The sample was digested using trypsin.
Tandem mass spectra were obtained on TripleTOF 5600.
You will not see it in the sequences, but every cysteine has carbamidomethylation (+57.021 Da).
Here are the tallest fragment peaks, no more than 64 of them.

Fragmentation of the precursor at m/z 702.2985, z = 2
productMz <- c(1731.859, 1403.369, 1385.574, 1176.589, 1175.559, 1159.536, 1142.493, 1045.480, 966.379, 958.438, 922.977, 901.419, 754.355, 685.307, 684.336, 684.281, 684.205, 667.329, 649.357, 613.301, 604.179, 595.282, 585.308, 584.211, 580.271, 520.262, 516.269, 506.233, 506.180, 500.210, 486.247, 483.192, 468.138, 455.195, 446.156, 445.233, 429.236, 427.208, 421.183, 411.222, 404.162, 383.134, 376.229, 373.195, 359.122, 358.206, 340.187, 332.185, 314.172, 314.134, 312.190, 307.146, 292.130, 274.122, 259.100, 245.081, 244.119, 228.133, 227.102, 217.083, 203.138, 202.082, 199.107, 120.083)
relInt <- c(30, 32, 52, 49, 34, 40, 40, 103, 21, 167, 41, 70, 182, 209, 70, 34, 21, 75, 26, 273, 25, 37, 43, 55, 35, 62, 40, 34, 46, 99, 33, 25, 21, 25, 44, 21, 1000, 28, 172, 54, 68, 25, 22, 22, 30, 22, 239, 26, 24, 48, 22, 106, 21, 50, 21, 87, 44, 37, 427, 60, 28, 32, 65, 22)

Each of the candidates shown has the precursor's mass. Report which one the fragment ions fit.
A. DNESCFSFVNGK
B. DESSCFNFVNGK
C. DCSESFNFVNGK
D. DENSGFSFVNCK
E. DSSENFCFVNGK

D = DENSGFSFVNCK. In terms of matched b and y ions, the counts are 4 for A, 3 for B, 0 for C, 13 for D and 0 for E.

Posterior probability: 0.99
Fragment assignments: 120.083 = immonium F, 217.083 = a(2), 245.081 = b(2), 274.122 = internal SGF-H2O, 292.130 = internal SGF, 307.146 = y(2), 359.122 = b(3), 404.162 = y(3)-NH3, 421.183 = y(3), 446.156 = b(4), 520.262 = y(4), 580.271 = y(10)²⁺, 667.329 = y(5), 754.355 = y(6), 901.419 = y(7), 958.438 = y(8), 966.379 = b(9)-NH3, 1045.480 = y(9), 1142.493 = y(10)-NH3, 1159.536 = y(10)